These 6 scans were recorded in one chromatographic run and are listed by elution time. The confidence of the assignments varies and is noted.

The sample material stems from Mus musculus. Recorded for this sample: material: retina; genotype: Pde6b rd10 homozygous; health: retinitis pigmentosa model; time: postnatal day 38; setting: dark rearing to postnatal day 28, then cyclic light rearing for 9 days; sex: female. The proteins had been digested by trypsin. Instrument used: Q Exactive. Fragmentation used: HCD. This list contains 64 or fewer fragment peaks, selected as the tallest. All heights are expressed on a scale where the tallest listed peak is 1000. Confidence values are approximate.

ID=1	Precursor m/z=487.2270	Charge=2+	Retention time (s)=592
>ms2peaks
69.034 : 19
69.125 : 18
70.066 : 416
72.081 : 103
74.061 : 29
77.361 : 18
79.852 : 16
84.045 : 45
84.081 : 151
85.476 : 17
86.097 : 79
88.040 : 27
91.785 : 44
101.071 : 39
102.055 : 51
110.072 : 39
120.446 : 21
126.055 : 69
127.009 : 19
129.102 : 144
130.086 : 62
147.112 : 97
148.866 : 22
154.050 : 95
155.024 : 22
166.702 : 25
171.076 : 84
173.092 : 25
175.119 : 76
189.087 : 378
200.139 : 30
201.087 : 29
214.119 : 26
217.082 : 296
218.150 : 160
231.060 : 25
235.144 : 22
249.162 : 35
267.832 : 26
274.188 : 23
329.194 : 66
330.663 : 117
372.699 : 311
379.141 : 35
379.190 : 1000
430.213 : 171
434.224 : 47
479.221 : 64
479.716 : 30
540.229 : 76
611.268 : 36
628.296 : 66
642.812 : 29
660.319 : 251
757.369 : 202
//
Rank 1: SEPPESEAK 98%
Fragment matches: 70.066 (Imm-P), 84.045 (Imm-E-H2O), 84.081 (Imm-K-NH3), 102.055 (Imm-E), 129.102 (y1-H2O), 130.086 (y1-NH3), 147.112 (y1), 173.092 (internal EA-CO), 189.087 (a2), 200.139 (y2-H2O), 201.087 (internal EA), 217.082 (b2), 218.150 (y2), 330.663 (y6++), 379.190 (y7++), 434.224 (y4), 540.229 (b5), 611.268 (internal PPESEA), 660.319 (y6), 757.369 (y7)

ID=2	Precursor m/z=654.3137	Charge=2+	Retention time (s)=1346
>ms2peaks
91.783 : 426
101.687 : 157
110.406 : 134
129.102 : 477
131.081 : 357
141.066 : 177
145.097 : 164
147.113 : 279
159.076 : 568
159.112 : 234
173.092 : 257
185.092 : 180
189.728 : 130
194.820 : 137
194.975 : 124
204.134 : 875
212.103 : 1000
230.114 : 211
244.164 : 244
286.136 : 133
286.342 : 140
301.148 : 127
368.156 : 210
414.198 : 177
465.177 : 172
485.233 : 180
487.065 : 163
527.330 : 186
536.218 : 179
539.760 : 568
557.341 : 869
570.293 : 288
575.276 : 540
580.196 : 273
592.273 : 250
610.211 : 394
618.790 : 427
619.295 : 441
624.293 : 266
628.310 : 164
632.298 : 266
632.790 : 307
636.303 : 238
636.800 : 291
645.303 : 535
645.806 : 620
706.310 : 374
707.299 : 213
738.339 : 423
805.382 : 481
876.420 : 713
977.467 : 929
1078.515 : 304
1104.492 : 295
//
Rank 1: ASATTAVNPGPDGK with a sodium ion in place of a proton (+21.982 Da); the site is not settled 90%
Fragment matches: 129.102 (y1-H2O), 131.081 (a2), 141.066 (b2-H2O), 145.097 (internal AT-CO), 147.113 (y1), 159.076 (b2), 173.092 (internal AT), 204.134 (y2), 212.103 (b3-H2O), 230.114 (b3), 414.198 (b5-H2O), 485.233 (b6-H2O), 539.760 (y11++), 575.276 (y12++), 592.273 (y6), 618.790 (y13++), 619.295 (y13++ M+1), 645.303 (precursor-H2O++), 645.806 (precursor-NH3++), 706.310 (y7), 805.382 (y8), 876.420 (y9), 977.467 (y10), 1078.515 (y11), 1104.492 (b12)

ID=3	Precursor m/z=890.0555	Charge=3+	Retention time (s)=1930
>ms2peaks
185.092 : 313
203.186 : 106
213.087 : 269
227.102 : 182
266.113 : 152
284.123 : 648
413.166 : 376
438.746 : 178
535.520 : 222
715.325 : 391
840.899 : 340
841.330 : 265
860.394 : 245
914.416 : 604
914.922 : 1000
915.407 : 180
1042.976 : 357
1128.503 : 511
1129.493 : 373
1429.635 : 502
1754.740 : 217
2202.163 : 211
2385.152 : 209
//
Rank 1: DPAEGN[+0.9840]GAQPEATPGDGDKPEETQEK 50%; else DPAEGNGAQ[+0.9840]PEATPGDGDKPEETQEK 10%; else another sequence or form 40%
The site of the modification is ambiguous.
Fragment matches (top candidate): 185.092 (a2), 213.087 (b2), 227.102 (internal PE), 266.113 (b3-H2O), 284.123 (b3), 413.166 (b4), 715.325 (y13++), 841.330 (b9), 860.394 (y7), 914.416 (y17++), 914.922 (y17++ M+1), 1128.503 (y22++), 1429.635 (y13)

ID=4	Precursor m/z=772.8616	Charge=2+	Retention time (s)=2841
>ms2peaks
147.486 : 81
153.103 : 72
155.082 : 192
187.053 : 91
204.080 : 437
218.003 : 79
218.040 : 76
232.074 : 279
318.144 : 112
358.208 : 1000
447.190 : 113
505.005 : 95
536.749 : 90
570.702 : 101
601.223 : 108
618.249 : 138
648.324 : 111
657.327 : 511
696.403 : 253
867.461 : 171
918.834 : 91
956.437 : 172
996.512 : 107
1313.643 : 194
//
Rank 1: C[+57.0215]APGYEGNPIQPGGK 90%
Fragment matches: 155.082 (internal PG), 204.080 (a2), 232.074 (b2), 318.144 (internal PGY), 358.208 (y4), 447.190 (internal PGYE), 618.249 (internal PGYEGN), 648.324 (y13-H2O++), 657.327 (y13++), 696.403 (y7), 867.461 (y9), 996.512 (y10), 1313.643 (y13)

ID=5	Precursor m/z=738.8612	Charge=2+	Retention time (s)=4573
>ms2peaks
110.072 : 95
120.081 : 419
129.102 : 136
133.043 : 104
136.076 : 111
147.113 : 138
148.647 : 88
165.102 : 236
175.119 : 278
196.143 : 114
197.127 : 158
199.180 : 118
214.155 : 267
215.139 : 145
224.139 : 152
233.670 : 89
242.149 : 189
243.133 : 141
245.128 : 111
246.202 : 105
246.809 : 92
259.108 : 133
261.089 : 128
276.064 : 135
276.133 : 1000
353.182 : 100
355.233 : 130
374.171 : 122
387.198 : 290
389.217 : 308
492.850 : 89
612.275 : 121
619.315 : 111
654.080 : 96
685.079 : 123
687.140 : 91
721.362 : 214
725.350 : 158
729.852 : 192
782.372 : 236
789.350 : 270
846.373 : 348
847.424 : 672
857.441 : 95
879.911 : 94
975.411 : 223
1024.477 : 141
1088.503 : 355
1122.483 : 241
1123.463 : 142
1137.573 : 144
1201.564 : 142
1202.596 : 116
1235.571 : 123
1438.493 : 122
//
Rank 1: FQILEGPPESM[+15.9949]GR 40%; else FQILEGP[+15.9949]PESMGR 15%; else FQILEGPP[+15.9949]ESMGR 15%; else another sequence or form 30%
The site of the modification is ambiguous.
Fragment matches (top candidate): 120.081 (Imm-F), 175.119 (y1), 259.108 (b2-NH3), 276.133 (b2), 355.233 (internal QIL), 389.217 (b3), 725.350 (y7-CH4SO), 729.852 (precursor-H2O++), 782.372 (y8-CH4SO), 789.350 (y7), 846.373 (y8), 975.411 (y9), 1088.503 (y10)

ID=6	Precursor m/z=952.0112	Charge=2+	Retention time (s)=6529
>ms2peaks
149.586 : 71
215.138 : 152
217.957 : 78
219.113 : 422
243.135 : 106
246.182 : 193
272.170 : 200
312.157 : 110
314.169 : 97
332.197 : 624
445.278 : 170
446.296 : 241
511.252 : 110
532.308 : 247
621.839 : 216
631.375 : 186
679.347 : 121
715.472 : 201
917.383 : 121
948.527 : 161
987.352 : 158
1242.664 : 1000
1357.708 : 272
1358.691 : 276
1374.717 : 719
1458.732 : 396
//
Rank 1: FAILTDPNSNDGLVTVVK 90%
Fragment matches: 215.138 (internal LT), 219.113 (b2), 246.182 (y2), 332.197 (b3), 445.278 (b4), 446.296 (y4), 621.839 (y12++), 679.347 (y13++), 715.472 (y7), 1242.664 (y12), 1357.708 (y13), 1458.732 (y14)